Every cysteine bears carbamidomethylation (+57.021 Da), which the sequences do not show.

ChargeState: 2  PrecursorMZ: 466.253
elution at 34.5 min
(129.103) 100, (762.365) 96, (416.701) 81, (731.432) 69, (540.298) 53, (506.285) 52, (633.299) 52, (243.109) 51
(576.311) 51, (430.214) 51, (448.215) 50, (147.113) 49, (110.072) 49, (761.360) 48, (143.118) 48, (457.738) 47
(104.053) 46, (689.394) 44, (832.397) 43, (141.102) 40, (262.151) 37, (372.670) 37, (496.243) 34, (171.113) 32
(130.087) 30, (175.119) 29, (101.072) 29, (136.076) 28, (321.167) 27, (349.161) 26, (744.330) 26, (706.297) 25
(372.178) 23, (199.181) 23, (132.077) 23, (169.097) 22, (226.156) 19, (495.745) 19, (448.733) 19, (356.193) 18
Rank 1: NQLKGESR (confident, 99%)
Modifications: none | Elemental formula: C37H66N14O14 | Theoretical neutral mass: 930.4883 Da | Cleavages seen: 5 of 7 | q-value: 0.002 | Source protein: MICOS complex subunit Mic60 (Immt, Q8CAQ8) | Location: 710-717 | Species: Mus musculus | Measured neutral mass: 930.491 Da | Specificity: one end was not made by the enzyme
Fragment ions:
(129.103) 100 "n/a", (762.365) 96 "n/a", (416.701) 81 "n/a", (731.432) 69 "n/a", (540.298) 53 "n/a", (506.285) 52 "n/a", (633.299) 52 "n/a", (243.109) 51 "b2+"
(576.311) 51 "y5+", (430.214) 51 "n/a", (448.215) 50 "y4+", (147.113) 49 "n/a", (110.072) 49 "n/a", (761.360) 48 "n/a", (143.118) 48 "n/a", (457.738) 47 "parent-NH3++"
(104.053) 46 "n/a", (689.394) 44 "y6+", (832.397) 43 "n/a", (141.102) 40 "n/a", (262.151) 37 "y2+", (372.670) 37 "n/a", (496.243) 34 "n/a", (171.113) 32 "n/a"
(130.087) 30 "n/a", (175.119) 29 "y1+", (101.072) 29 "immonium Q", (136.076) 28 "n/a", (321.167) 27 "n/a", (349.161) 26 "n/a", (744.330) 26 "n/a", (706.297) 25 "n/a"
(372.178) 23 "n/a", (199.181) 23 "n/a", (132.077) 23 "n/a", (169.097) 22 "n/a", (226.156) 19 "n/a", (495.745) 19 "n/a", (448.733) 19 "n/a", (356.193) 18 "b3+"

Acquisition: The sample originates from Mus musculus. Conditions of this sample: genotype: wild type; health: healthy. Proteins were proteolysed with trypsin. Acquisition: HCD on Q Exactive HF-X.